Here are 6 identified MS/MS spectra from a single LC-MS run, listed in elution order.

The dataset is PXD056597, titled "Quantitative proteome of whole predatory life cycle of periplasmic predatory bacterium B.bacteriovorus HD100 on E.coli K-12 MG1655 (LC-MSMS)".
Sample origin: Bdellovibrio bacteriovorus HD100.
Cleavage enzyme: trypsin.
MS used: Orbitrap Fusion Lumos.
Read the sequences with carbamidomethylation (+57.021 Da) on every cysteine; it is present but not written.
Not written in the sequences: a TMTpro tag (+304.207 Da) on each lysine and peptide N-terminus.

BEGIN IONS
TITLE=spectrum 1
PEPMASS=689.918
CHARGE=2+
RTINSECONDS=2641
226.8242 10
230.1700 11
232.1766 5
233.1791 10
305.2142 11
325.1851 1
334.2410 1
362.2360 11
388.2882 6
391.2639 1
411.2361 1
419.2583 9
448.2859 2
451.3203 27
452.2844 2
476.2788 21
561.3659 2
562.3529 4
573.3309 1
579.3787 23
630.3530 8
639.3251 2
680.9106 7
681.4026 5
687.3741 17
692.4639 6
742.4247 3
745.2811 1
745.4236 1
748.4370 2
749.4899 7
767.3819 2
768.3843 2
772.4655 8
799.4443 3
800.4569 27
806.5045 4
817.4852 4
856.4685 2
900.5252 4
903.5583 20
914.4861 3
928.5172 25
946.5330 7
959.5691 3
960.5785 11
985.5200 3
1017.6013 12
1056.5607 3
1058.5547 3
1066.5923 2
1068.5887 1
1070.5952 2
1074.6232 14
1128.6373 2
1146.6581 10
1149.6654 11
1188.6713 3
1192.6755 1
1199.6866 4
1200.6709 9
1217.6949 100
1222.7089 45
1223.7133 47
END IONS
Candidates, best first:
1. GGGPGGLQK: almost certain, 99%
Backbone bonds with an ion: 8 of 8
Organism: Bdellovibrio bacteriovorus
Residues the ladder does not order: none
What each peak is: 451.3203 is y1, 579.3787 is y2, 692.4639 is y3, 749.4899 is y4, 806.5045 is y5, 903.5583 is y6, 452.2844 is y6++, 960.5785 is y7, 1017.6013 is y8, 362.2360 is b1, 419.2583 is b2, 476.2788 is b3, 573.3309 is b4, 630.3530 is b5, 687.3741 is b6, 800.4569 is b7, 928.5172 is b8, 561.3659 is y2-H2O, 562.3529 is y2-NH3, 334.2410 is a1, 391.2639 is a2, 448.2859 is a3, 772.4655 is a7, 900.5252 is a8, 680.9106 is precursor-H2O++, 681.4026 is precursor-NH3++, 325.1851 is internal PGGL, 305.2142 is tag ion

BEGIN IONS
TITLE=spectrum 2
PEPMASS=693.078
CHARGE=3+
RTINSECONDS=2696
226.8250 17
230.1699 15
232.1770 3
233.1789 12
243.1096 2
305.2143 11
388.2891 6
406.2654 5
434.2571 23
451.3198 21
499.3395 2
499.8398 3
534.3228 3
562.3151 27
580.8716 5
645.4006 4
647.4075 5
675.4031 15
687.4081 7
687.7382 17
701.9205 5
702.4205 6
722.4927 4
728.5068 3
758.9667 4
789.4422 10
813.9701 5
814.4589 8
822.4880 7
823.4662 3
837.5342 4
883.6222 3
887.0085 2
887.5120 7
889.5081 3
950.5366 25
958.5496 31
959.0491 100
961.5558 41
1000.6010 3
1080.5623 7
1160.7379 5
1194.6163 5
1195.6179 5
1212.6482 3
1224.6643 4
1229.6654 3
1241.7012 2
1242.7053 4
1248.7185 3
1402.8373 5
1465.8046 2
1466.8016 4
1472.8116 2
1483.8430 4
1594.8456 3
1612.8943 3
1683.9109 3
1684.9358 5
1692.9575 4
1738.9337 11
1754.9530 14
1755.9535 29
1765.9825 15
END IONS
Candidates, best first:
1. EQINQYNKK: almost certain, 99%
Backbone bonds with an ion: 8 of 8
Organism: Bdellovibrio bacteriovorus
Residues the ladder does not order: none
What each peak is: 451.3198 is y1, 883.6222 is y2, 499.3395 is y3++, 1160.7379 is y4, 580.8716 is y4++, 1402.8373 is y6, 701.9205 is y6++, 822.4880 is y8++, 434.2571 is b1, 562.3151 is b2, 675.4031 is b3, 789.4422 is b4, 1080.5623 is b6, 1194.6163 is b7, 813.9701 is b8++, 406.2654 is a1, 534.3228 is a2, 647.4075 is a3, 687.4081 is precursor-NH3+++, 305.2143 is tag ion, 702.4205 is y6++ 13C, 1195.6179 is b7 13C

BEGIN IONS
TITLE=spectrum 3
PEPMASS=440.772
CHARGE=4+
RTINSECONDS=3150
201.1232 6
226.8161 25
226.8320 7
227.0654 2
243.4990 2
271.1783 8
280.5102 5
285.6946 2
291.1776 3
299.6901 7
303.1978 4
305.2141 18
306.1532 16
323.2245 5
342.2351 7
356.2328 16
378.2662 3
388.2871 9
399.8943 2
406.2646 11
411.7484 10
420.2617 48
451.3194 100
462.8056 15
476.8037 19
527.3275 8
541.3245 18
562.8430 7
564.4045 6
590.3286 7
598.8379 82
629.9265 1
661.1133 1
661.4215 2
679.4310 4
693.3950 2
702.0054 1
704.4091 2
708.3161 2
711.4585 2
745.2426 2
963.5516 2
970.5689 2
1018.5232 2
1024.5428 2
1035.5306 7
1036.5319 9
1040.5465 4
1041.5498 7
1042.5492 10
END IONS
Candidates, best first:
1. RHIQLEDLK: almost certain, 99%
Backbone bonds with an ion: 7 of 8
Organism: Bdellovibrio bacteriovorus
Residues the ladder does not order: R1-H2
What each peak is: 451.3194 is y1, 564.4045 is y2, 679.4310 is y3, 299.6901 is b2++, 711.4585 is b3, 356.2328 is b3++, 420.2617 is b4++, 280.5102 is b4+++, 476.8037 is b5++, 541.3245 is b6++, 598.8379 is b7++, 661.4215 is y3-H2O, 291.1776 is b2-NH3++, 411.7484 is b4-NH3++, 590.3286 is b7-NH3++, 305.2141 is tag ion

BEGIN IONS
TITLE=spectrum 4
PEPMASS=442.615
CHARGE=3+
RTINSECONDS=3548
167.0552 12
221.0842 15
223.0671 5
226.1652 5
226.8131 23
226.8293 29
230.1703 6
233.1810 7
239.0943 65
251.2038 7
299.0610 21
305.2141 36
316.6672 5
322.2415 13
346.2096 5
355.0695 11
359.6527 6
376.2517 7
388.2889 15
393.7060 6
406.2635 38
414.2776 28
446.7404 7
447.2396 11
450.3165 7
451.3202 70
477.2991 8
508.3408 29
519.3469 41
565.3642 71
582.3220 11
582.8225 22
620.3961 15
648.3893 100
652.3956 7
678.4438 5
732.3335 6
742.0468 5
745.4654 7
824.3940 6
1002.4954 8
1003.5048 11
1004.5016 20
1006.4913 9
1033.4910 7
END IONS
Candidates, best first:
1. TLEGLGK: highly likely, 85%
2. TLELGGK: less likely, 5%
The order of two neighbouring residues is in doubt.
Backbone bonds with an ion: 5 of 6
Organism: Bdellovibrio bacteriovorus
Residues the ladder does not order: G4-L5
What each peak is, taking the likeliest candidate: 451.3202 is y1, 226.1652 is y1++, 508.3408 is y2, 678.4438 is y4, 406.2635 is b1, 519.3469 is b2, 648.3893 is b3, 620.3961 is a3, 305.2141 is tag ion

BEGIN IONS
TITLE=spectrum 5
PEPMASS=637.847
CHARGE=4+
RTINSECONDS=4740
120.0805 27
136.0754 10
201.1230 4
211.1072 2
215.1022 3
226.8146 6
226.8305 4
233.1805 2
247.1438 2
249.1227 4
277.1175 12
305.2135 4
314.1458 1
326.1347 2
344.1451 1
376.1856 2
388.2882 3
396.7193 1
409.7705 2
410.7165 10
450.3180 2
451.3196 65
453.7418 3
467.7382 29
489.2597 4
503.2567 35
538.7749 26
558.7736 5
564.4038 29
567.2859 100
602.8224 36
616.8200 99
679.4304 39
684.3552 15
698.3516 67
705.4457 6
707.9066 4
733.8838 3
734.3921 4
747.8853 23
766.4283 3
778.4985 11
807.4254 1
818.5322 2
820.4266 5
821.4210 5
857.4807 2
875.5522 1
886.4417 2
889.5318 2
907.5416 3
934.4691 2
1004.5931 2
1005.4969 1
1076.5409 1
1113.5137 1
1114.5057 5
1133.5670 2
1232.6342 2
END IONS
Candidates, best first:
1. NTYHNAAGVYVFEVDLK: almost certain, 99%
Backbone bonds with an ion: 13 of 16
Organism: Bdellovibrio bacteriovorus
Residues the ladder does not order: N1-H4
What each peak is: 451.3196 is y1, 564.4038 is y2, 679.4304 is y3, 778.4985 is y4, 907.5416 is y5, 820.4266 is b4, 410.7165 is b4++, 934.4691 is b5, 467.7382 is b5++, 1005.4969 is b6, 503.2567 is b6++, 1076.5409 is b7, 538.7749 is b7++, 1133.5670 is b8, 567.2859 is b8++, 1232.6342 is b9, 616.8200 is b9++, 698.3516 is b10++, 747.8853 is b11++, 821.4210 is b12++, 889.5318 is y5-H2O, 558.7736 is b8-NH3++, 215.1022 is internal VD, 247.1438 is internal VF, 249.1227 is internal FE-CO, 277.1175 is internal FE, 314.1458 is internal NAAG, 326.1347 is internal EVD-H2O, 344.1451 is internal EVD, 376.1856 is internal VFE, 120.0805 is imm(F), 136.0754 is imm(Y), 305.2135 is tag ion

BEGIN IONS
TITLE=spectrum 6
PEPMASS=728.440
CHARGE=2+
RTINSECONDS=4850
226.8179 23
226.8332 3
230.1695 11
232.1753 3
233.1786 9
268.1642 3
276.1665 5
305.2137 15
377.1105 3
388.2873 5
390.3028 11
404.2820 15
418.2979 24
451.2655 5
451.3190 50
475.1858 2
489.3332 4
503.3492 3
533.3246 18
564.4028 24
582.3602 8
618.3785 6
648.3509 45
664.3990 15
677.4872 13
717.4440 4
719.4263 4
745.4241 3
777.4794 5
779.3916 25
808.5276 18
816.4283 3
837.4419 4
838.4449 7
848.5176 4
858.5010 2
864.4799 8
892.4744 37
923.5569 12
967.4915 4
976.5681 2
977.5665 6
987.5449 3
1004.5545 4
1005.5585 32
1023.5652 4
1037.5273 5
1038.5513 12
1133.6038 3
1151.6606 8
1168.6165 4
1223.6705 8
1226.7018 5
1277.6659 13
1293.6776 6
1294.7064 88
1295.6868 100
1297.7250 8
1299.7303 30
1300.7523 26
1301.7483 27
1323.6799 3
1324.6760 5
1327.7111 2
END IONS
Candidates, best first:
1. LDDMLLK: almost certain, 99%
Backbone bonds with an ion: 6 of 6
Organism: Bdellovibrio bacteriovorus
Residues the ladder does not order: none
What each peak is: 451.3190 is y1, 564.4028 is y2, 677.4872 is y3, 808.5276 is y4, 923.5569 is y5, 418.2979 is b1, 533.3246 is b2, 648.3509 is b3, 779.3916 is b4, 892.4744 is b5, 1005.5585 is b6, 987.5449 is b6-H2O, 390.3028 is a1, 864.4799 is a5, 977.5665 is a6, 475.1858 is internal DDML, 305.2137 is tag ion
Likely also present: LAEVASEYLR (2+, m/z 727.91): 451.2655 is y3, 489.3332 is b2, 618.3785 is b3, 717.4440 is b4, 837.4419 is y7, 1004.5545 is b7, 1037.5273 is y9